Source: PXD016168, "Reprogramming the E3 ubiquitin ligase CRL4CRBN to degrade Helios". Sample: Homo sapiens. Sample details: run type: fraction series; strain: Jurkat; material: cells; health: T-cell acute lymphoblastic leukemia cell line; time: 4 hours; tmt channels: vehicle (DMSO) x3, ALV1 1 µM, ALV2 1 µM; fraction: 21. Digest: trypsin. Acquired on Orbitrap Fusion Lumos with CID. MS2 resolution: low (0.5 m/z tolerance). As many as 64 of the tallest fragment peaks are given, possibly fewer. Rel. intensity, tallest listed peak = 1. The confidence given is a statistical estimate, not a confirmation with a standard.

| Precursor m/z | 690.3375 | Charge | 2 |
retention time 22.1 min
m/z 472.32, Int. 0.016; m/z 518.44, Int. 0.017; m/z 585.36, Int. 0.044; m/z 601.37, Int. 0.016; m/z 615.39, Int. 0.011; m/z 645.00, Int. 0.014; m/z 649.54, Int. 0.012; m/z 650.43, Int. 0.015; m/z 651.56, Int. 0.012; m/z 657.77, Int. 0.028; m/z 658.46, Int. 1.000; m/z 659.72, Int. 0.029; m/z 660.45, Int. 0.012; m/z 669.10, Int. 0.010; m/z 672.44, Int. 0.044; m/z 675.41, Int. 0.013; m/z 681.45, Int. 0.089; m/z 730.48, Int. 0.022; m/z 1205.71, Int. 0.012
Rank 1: (+229.16)-ELEEAM(+15.99)AGER (90%)
Mods: a TMT 6/10/11-plex tag on the N-terminus and oxidation on M6
Molecular formula: C53[13C]4H95N14[15N]O22S
Calculated monoisotopic mass: 1378.6601 Da
Precursor error: +0.2 ppm
Intensity explained: 9%
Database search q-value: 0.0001
Taxon: Homo sapiens
Observed mass: 1378.660 Da
Residues whose order the peaks leave open: E1-E4, A5-E9
Interpreted peaks:
- 681.45: prec-H2O(2+)
- 730.48: b(4)
- 1205.71: b(9)